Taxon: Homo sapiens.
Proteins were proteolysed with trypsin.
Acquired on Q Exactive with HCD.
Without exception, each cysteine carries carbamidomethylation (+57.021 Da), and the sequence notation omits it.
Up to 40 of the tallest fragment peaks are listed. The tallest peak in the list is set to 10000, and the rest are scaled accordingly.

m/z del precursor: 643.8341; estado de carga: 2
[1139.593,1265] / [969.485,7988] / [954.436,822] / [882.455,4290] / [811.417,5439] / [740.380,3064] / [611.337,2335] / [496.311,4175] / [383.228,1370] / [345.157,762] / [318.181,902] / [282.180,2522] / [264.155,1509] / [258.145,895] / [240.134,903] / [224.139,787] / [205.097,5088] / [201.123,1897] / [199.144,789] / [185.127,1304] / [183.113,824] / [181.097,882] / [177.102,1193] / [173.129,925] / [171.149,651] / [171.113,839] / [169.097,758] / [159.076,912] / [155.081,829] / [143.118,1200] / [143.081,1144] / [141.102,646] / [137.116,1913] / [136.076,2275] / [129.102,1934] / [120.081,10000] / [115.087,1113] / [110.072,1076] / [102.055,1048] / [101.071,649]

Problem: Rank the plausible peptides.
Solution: FGLSAAEDITPR[Label:13C(6)15N(4)]
Estimated probability: 99%

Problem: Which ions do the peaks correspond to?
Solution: imm(E) 102.055; int(AA-CO) 115.087; imm(F) 120.081; int(AA) 143.081; int(GL-CO) 143.118; int(SA) 159.076; int(GL) 171.113; int(LS-CO) 173.129; a(2) 177.102; int(LS-H2O) 183.113; y(1) 185.127; int(LS) 201.123; b(2) 205.097; int(GLS-H2O) 240.134; int(GLS) 258.145; y(2) 282.180; b(3) 318.181; y(3) 383.228; y(4) 496.311; y(5) 611.337; y(6) 740.380; y(7) 811.417; y(8) 882.455; y(9) 969.485; y(11) 1139.593

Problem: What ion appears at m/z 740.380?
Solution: m/z 740.380 represents y(6), namely the last 6 residues (EDITPR), charge 1+.

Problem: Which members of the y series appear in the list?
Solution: y1, y2, y3, y4, y5, y6, y7, y8, y9 and y11.

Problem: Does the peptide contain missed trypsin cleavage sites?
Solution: No missed sites.

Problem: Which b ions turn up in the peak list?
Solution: b2 and b3.